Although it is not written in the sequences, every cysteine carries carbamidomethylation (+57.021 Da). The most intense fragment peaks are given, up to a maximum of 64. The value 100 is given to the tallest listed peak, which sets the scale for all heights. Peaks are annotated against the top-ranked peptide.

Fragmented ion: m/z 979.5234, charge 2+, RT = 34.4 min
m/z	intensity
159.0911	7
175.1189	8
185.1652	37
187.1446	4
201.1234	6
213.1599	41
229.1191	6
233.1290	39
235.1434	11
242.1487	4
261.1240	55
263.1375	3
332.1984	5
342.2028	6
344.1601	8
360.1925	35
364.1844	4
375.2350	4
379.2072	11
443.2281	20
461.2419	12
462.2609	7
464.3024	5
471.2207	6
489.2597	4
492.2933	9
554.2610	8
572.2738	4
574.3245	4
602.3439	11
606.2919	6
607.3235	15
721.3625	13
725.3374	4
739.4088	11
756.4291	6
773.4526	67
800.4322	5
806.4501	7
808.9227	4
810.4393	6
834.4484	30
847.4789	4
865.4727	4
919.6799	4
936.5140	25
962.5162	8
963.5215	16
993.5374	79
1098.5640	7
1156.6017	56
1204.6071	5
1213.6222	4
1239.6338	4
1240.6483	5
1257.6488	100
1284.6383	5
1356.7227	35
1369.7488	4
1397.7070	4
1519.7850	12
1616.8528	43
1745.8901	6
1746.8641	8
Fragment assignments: 175.1189 y1, 375.2350 y3, 773.4526 y7, 936.5140 y8, 993.5374 y9, 1156.6017 y10, 1257.6488 y11, 1356.7227 y12, 1519.7850 y13, 808.9227 y14++, 1745.8901 y15, 213.1599 b2, 342.2028 b3, 756.4291 y7-NH3, 1239.6338 y11-H2O, 185.1652 a2, 201.1234 VT internal, 229.1191 VE internal, 233.1290 PY-CO internal, 235.1434 YV-CO internal, 261.1240 PY internal, 263.1375 YV internal, 360.1925 PYV internal, 364.1844 YVT internal, 461.2419 PYVT internal
Proposed peptide: IVEPYVTYGYPTLSTVR
Reliability: 0.99
Elemental formula: C92H140N20O27
Error: +6.4 ppm
Backbone bonds with an ion: 11 of 16
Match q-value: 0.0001
Stretches of unproven order: I1-V2, P11-S14, T15-V16

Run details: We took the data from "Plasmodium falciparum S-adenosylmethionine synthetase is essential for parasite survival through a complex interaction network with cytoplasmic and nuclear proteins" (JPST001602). Experimental condition: organism: Plasmodium falciparum; strain: NF54; extract: streptavidin pull-down of biotinylated proteins; method: nanoLC-MS/MS Orbitrap Exploris 480 DDA positive mode. Digestion: trypsin. Fragmentation used: HCD.